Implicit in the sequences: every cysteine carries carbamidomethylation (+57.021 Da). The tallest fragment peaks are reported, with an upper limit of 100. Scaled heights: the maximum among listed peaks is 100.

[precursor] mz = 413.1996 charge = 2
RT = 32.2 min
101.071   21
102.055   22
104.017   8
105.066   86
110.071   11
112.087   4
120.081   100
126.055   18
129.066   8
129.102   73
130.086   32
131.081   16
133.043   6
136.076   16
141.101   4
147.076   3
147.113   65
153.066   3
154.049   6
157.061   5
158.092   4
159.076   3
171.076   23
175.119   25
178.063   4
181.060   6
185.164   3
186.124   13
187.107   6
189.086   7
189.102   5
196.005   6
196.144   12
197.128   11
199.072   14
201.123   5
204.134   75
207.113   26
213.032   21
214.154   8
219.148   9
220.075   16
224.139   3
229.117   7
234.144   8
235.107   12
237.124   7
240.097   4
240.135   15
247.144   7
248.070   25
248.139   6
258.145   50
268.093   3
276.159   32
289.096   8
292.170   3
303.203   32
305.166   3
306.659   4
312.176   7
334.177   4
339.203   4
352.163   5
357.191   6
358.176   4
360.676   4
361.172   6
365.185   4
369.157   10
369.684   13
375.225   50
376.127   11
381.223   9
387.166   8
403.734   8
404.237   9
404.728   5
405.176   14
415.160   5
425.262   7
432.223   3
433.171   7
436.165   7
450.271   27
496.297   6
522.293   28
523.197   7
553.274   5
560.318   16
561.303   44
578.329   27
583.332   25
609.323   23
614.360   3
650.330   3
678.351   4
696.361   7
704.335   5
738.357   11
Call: SCQFVGK (prob. 0.99)
Theoretical neutral mass: 824.3851 Da | Share of listed intensity explained: 42% | Backbone bonds with an ion: 6 of 6 | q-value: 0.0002 | Taxon: Mus musculus | Observed mass: 824.385 Da | Residues whose order the peaks leave open: none
Explained peaks: Imm-Q = 101.071, Imm-F = 120.081, y1-H2O = 129.102, y1-NH3 = 130.086, Imm-C(cam) = 133.043, y1 = 147.113, y2-H2O = 186.124, y2-NH3 = 187.107, y2 = 204.134, a2 = 220.075, b2 = 248.070, y3 = 303.203, y6-NH3++ = 361.172, y6++ = 369.684, b3 = 376.127, int QFVG = 432.223, int CQF = 436.165, y4 = 450.271, b4 = 523.197, y5-NH3 = 561.303, y5 = 578.329, y6 = 738.357

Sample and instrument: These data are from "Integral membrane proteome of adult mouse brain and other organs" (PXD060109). The analysed material came from Mus musculus. Sample conditions: genotype: wild type; material: intestine; extract: integral membrane fraction (carbonate-extracted); time: adult. The protein sample was treated with trypsin for digestion.